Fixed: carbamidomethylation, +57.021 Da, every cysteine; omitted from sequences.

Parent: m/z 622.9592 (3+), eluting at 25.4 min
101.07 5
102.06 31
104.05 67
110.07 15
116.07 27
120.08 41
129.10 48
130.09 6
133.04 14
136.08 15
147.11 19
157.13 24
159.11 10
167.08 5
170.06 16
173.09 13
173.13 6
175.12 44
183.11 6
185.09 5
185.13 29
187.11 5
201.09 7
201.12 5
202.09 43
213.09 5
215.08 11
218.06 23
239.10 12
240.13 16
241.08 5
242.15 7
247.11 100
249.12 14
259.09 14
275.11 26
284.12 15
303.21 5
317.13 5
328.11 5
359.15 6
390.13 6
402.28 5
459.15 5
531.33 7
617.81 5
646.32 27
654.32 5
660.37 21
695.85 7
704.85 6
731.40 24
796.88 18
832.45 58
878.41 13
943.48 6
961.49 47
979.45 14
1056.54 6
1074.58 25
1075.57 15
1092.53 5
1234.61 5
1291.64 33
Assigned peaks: 102.06 = imm(E); 104.05 = imm(M); 133.04 = imm(C(cam)); 159.11 = int SV-CO; 173.09 = int TA; 175.12 = y1; 187.11 = int SV; 201.09 = int AE; 218.06 = int GC; 241.08 = int E(me)D-H2O; 247.11 = a2; 259.09 = int E(me)D; 275.11 = b2; 303.21 = y2; 317.13 = int VGC; 359.15 = int DSVG; 390.13 = b3; 402.28 = y3; 459.15 = b4-H2O; 531.33 = y4; 617.81 = y10++; 646.32 = y11++; 660.37 = y5; 695.85 = y12++; 731.40 = y6; 796.88 = y14++; 832.45 = y7; 943.48 = y8-H2O; 961.49 = y8; 1074.58 = y9; 1234.61 = y10; 1291.64 = y11
Likeliest peptide: ME(me)DSVGCLETAEEVKR 90%
PTMs: methylation on E2
Elemental formula: C75H127N21O30S2
Protein: Myosin-9 (MYH9, P35579)
Taxon: Homo sapiens
Precursor neutral mass: 1865.856 Da
Order not fixed by the main ion series: M1-E2

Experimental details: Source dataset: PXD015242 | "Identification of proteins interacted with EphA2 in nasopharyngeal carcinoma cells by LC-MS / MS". Sample from Homo sapiens. Recorded for this sample: strain: 5-8F nasopharyngeal carcinoma cell line; material: cell lysate; health: nasopharyngeal carcinoma; extract: anti-EphA2 co-immunoprecipitate, SDS-PAGE in-gel tryptic digest. Proteins were proteolysed with trypsin. Run on Q Exactive, fragmented with HCD.